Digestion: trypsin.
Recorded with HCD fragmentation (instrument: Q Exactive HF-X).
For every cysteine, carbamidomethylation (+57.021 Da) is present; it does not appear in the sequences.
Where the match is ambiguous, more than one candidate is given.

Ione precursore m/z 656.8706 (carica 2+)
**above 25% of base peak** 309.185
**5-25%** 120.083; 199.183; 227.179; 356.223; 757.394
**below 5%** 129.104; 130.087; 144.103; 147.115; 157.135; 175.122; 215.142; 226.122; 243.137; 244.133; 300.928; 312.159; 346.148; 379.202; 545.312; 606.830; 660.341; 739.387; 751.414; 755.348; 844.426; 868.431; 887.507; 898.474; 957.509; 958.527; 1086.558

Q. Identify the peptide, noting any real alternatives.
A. IIEISPN[Deamidated]GVVDR [99%]

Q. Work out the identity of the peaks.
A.
a(2): 199.183
y(7): 757.394
b(2): 227.179
b(3): 356.223
y(10): 1086.558
y(8): 844.426
y(5): 545.312
y(6): 660.341
y(9): 957.509
y(1): 175.122
y(7)^2: 379.202
y(7)-18: 739.387